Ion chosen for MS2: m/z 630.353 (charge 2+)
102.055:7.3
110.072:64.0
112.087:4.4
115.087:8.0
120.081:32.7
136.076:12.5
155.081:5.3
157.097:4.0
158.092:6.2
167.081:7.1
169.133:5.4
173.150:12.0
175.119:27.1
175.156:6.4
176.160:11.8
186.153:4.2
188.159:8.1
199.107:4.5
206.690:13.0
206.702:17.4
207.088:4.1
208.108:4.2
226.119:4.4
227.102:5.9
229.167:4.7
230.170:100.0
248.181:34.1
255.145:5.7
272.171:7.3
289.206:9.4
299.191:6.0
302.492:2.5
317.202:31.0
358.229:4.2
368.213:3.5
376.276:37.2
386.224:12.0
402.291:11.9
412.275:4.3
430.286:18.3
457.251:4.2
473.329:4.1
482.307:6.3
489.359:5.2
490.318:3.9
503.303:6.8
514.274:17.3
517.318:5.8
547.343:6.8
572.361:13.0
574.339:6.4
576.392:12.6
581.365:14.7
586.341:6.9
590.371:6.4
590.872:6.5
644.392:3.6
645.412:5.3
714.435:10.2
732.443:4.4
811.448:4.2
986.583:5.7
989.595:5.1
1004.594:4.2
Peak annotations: 230.170 (whole tag) | 376.276 (y1) | 317.202 (b1) | 430.286 (b2) | 581.365 (prec-H3PO4^2) | 576.392 (y3) | 402.291 (a2) | 289.206 (a1) | 586.341 (b4-H3PO4) | 517.318 (b3) | 645.412 (y4-H3PO4) | 489.359 (y2) | 732.443 (y5-H3PO4) | 412.275 (b2-H2O)
Likeliest peptide: [+229.1629]-SISS[+79.9663]SLK[+229.1629] - tentative, 50%; alternatively [+229.1629]-SLSS[+79.9663]SLK[+229.1629] - tentative, 50%
Precursor neutral mass: 1258.691 Da

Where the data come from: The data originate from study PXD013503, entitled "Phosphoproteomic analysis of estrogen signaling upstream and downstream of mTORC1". Sample organism: Homo sapiens. The sample: strain: MCF-7; material: cells; mixed conditions: estrogen; estrogen plus rapamycin. Data were collected on Q Exactive.